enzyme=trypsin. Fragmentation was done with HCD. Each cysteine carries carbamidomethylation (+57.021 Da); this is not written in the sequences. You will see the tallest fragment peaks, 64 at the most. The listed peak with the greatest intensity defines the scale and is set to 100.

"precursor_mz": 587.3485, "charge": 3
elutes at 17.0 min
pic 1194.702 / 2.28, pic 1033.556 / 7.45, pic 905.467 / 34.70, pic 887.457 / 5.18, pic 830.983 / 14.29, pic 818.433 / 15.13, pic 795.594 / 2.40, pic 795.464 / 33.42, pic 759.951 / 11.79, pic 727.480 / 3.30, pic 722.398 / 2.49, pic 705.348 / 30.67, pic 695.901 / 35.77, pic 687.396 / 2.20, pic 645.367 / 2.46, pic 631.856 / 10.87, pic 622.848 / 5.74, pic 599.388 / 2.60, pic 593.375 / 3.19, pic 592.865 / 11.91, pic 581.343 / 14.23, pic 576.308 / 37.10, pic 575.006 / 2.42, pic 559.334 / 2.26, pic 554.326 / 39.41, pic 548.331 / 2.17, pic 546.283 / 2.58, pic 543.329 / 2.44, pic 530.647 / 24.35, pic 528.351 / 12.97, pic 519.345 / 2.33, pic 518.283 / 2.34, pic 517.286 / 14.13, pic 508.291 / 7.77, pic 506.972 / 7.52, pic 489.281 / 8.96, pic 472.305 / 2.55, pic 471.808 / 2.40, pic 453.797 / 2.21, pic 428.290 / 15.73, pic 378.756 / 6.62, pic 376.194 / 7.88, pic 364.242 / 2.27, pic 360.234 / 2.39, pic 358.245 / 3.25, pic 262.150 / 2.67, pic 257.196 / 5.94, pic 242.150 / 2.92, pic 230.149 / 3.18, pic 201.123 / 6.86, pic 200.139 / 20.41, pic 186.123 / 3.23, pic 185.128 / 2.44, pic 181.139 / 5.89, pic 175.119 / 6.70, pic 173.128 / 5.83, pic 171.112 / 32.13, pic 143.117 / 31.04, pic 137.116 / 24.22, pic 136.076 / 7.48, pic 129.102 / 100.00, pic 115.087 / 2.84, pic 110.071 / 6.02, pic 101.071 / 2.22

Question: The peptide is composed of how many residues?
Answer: Peptide length = 16 residues.

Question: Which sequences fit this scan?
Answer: VAAKKTKKSLESINSR
Assignment confidence: 99%
Other candidates: nothing close

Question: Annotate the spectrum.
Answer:
| m/z | ion |
|---|---|
| 175.12 | y1 +R |
| 262.15 | y2 +S |
| 376.19 | y3 +N |
| 489.28 | y4 +I |
| 576.31 | y5 +S |
| 705.35 | y6 +E |
| 818.43 | y7 +L |
| 905.47 | y8 +S |
| 1033.56 | y9 +K |
| 517.29 | y9(2+) |
| 581.34 | y10(2+) +K |
| 631.86 | y11(2+) +T |
| 695.90 | y12(2+) +K |
| 759.95 | y13(2+) +K |
| 506.97 | y13(3+) |
| 795.46 | y14(2+) +A |
| 530.65 | y14(3+) |
| 830.98 | y15(2+) +A |
| 554.33 | y15(3+) |
| 171.11 | b2 +VA |
| 242.15 | b3 +A |
| 599.39 | b6 +KKT |
| 727.48 | b7 +K |
| 364.24 | b7(2+) |
| 428.29 | b8(2+) +K |
| 471.81 | b9(2+) +S |
| 528.35 | b10(2+) +L |
| 592.87 | b11(2+) +E |
| 887.46 | y8-18 |
| 622.85 | y11-18(2+) |
| 687.40 | y12-17(2+) |
| 519.35 | b10-18(2+) |
| 143.12 | a2 |
| 173.13 | int(SL-28) |
| 200.14 | int(AK) |
| 201.12 | int(SL) |
| 230.15 | int(KT) |
| 257.20 | int(KK) |
| 358.25 | int(KKT) |
| 472.31 | b9(2+) 13C |